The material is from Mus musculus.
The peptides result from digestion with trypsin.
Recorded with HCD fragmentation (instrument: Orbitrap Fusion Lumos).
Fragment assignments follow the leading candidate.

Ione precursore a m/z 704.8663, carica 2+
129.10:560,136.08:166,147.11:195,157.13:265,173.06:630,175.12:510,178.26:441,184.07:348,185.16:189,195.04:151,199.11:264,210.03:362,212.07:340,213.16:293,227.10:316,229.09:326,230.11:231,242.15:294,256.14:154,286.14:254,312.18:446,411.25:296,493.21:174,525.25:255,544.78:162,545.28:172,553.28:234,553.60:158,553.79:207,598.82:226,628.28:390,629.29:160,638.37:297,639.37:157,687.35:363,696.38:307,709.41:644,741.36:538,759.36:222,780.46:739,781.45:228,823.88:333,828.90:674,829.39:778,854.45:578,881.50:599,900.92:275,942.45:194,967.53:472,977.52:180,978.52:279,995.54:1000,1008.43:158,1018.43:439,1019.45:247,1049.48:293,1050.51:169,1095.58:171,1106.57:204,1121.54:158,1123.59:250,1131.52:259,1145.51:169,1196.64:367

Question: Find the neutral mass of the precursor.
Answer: 1407.718 Da, obtained as 2 × (m/z − 1.00728).

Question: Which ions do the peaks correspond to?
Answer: [(175.12, "y1"), (411.25, "y3"), (638.37, "y5"), (709.41, "y6"), (881.50, "y8"), (995.54, "y9"), (173.06, "b1"), (286.14, "b2"), (629.29, "b5"), (977.52, "y9-18"), (978.52, "y9-17"), (1106.57, "y10-17"), (553.79, "y10-17(2+)")]

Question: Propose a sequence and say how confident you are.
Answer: [Carbamyl]-ELQNTAANLHVR
P(correct): 0.85

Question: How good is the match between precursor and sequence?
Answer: Calc. m/z 704.8682, error -2.7 ppm.

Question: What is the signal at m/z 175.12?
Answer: That peak, m/z 175.12, is y1: the last residue (R), charge 1+.